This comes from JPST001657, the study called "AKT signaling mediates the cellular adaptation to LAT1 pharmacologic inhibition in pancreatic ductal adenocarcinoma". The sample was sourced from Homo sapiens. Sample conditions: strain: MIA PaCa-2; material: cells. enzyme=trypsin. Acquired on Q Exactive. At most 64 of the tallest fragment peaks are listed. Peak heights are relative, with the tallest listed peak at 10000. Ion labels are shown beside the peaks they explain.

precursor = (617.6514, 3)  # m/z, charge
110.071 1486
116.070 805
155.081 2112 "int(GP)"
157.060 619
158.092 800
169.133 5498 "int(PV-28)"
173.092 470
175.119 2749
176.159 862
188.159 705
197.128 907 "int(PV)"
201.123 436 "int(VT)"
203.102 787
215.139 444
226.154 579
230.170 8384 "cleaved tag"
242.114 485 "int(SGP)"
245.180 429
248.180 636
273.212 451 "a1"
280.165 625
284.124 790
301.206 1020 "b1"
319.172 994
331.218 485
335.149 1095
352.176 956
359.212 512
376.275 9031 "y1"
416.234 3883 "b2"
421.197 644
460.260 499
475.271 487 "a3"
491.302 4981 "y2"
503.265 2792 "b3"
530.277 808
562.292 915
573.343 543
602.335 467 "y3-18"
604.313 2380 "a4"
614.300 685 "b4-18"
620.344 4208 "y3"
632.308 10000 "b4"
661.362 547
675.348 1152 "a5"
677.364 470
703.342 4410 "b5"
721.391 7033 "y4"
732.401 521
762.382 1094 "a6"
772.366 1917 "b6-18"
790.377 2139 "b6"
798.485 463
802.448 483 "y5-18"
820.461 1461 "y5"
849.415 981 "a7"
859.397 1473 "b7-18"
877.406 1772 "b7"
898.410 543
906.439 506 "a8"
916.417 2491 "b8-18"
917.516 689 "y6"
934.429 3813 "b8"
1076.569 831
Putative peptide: (+229.16)-ADSEASSGPVTEDK(+229.16) (0.99)
Modified residues: a TMT 6/10/11-plex tag on the N-terminus and a TMT 6/10/11-plex tag on K14
Calculated mass: 1849.9311 Da
Precursor mass error: +0.7 ppm
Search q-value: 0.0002
From protein: SLIT-ROBO Rho GTPase-activating protein 1 (SRGAP1, Q7Z6B7)
Location: 814-827
Organism: Homo sapiens
Observed mass: 1849.932 Da
Order not fixed by the main ion series: none